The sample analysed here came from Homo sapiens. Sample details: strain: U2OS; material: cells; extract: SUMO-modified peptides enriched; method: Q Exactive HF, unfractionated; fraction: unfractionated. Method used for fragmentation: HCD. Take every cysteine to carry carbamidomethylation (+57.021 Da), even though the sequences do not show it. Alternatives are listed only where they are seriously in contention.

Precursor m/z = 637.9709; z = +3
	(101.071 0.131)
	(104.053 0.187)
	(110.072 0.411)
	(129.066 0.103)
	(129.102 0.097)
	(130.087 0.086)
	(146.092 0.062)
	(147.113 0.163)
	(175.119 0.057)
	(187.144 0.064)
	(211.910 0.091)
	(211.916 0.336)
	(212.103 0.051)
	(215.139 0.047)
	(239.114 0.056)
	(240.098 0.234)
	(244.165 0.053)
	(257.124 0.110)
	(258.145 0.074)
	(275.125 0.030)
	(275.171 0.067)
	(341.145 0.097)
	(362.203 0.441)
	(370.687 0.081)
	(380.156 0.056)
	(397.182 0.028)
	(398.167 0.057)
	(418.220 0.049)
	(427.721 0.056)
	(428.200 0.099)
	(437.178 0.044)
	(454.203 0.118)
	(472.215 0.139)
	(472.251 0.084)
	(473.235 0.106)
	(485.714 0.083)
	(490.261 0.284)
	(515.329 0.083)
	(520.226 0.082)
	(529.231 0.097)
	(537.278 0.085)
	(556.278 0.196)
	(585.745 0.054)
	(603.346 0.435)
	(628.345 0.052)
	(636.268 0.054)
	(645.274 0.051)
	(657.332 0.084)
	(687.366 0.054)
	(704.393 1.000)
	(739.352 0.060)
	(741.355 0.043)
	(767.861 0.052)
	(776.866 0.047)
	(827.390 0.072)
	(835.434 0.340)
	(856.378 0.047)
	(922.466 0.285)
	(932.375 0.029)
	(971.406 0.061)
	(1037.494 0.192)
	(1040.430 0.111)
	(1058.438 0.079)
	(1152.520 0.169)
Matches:
  [Acetyl]-MSGRKGTDDSMTLQSQK [0.98]
Error: +4.3 ppm
Bond coverage: 10 of 16
Protein: Histone deacetylase complex subunit SAP18 (SAP18, O00422)
Protein's organism: Homo sapiens
Measured neutral mass: 1910.891 Da
Order not shown by the fragments: M1-T7
Peak annotations: 101.071 is imm. Q, 104.053 is imm. M, 129.102 is y1-H2O, 130.087 is y1-NH3, 147.113 is y1, 187.144 is int(TL-CO), 215.139 is int(TL), 258.145 is y2-NH3, 275.171 is y2, 362.203 is y3, 418.220 is y7^2, 472.251 is y4-H2O, 473.235 is y4-NH3, 490.261 is y4, 603.346 is y5, 687.366 is y6-NH3, 704.393 is y6, 835.434 is y7, 922.466 is y8, 1037.494 is y9, 1152.520 is y10